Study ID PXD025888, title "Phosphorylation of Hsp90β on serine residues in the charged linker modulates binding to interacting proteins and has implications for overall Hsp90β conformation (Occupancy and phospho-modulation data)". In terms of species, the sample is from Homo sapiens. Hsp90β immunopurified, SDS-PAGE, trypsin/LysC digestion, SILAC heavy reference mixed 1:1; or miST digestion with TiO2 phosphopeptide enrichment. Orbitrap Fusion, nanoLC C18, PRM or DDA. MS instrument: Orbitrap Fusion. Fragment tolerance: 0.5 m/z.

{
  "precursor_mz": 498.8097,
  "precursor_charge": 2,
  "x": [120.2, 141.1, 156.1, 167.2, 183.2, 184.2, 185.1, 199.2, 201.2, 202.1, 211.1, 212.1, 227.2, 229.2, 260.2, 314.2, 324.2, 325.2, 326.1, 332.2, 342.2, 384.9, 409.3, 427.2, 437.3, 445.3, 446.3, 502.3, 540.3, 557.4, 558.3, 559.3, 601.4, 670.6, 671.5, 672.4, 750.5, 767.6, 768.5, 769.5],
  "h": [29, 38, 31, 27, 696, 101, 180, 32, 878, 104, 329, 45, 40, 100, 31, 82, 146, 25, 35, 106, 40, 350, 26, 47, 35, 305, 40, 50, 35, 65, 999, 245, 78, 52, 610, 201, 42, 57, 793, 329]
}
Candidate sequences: {"DLPLLLFR(+10.01)": "99%"}
Chemical formula: C42[13C]6H79N7[15N]4O11 | Theoretical neutral mass: 995.6043 Da | Precursor mass error: +0.5 ppm | Explained intensity: 77% | Taxon: Homo sapiens | Neutral mass: 995.605 Da | Order not fixed by the main ion series: D1-L2
Fragment annotation: 120.2 immonium F, 167.2 y1-H2O, 185.1 y1, 201.2 a2, 211.1 b2-H2O, 229.2 b2, 314.2 y2-H2O, 326.1 b3, 332.2 y2, 384.9 y6^2, 427.2 y3-H2O, 445.3 y3, 446.3 y3 M+1, 540.3 y4-H2O, 558.3 y4, 559.3 y4 M+1, 671.5 y5, 672.4 y5 M+1, 750.5 y6-H2O, 768.5 y6, 769.5 y6 M+1